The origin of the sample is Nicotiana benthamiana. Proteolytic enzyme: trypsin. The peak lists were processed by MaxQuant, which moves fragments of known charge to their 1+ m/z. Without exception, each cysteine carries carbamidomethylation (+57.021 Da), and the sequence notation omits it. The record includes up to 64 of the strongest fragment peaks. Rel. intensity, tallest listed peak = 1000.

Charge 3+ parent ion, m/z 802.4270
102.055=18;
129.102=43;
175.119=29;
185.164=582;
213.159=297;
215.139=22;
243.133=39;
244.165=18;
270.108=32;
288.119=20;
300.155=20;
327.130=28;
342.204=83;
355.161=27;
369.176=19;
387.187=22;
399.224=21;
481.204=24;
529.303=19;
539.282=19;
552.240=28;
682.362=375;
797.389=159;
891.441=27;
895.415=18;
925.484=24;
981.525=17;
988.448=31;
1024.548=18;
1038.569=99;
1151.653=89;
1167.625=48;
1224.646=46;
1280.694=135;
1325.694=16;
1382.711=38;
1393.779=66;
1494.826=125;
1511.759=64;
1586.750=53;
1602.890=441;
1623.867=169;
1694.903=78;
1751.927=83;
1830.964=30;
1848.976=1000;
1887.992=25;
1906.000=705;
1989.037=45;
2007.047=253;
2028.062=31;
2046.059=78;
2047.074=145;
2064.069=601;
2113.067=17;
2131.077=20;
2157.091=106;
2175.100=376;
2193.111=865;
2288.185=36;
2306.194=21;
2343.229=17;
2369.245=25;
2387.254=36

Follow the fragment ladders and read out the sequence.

The neutral mass calculated from the precursor m/z 802.4270 and charge 3+ is 2404.259 Da.

Beginning at water plus a proton (19.018), read the y ions from the C-terminus:
y1 175.119: +156.101 = R
y? 682.362: +507.243 = unidentified residues
y? 797.389: +115.027 = D
y? 925.484: +128.095 = K
y? 1038.569: +113.085 = L/I
y? 1151.653: +113.084 = L/I
y? 1280.694: +129.041 = E
y? 1393.779: +113.085 = L/I
y? 1494.826: +101.047 = T
y? 1623.867: +129.041 = E
y? 1694.903: +71.036 = A
y? 1751.927: +57.024 = G
y? 1848.976: +97.049 = P
y? 1906.000: +57.024 = G
y? 2007.047: +101.047 = T
y? 2064.069: +57.022 = G
y? 2193.111: +129.042 = E
y? 2306.194: +113.083 = L/I
Last y ion to whole peptide (MH+): 99.07 = V

b ladder, read from the N-terminal end, beginning with a proton (1.007):
b2 213.159: +212.152 = a gap that fits L/I + V (order open)
b3 342.204: +129.045 = E
b4 399.224: +57.020 = G

Result: VLEGTGPGAETLELLKD[507.243 Da]R, incomplete where a mass is shown. Mass does not tell L from I, so L stands for either.

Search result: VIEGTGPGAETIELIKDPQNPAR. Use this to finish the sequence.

- PQNPA: calculated 507.244, observed 507.243
The peptide's calculated mass is 2404.260 Da.

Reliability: 99%
Identified fragments:
1848.98	y17
2193.11	y21
1906.00	y18
2064.07	y20
185.16	a2
2175.10	y21-H2O
682.36	y6
213.16	b2
2007.05	y19
1623.87	y14
797.39	y7
1280.69	y11
1494.83	y13
1038.57	y9
1151.65	y10
342.20	b3
1751.93	y16
1694.90	y15
1393.78	y12
1989.04	y19-H2O
243.13	internal-IE
2288.19	y22-H2O
270.11	internal-EGT-H2O
1830.96	y17-H2O
175.12	y1
355.16	internal-PGAE
1887.99	y18-H2O
925.48	y8
215.14	internal-TI
2306.19	y22
399.22	b4
288.12	internal-EGT
300.16	internal-IEG
539.28	b6-H2O
102.06	immonium E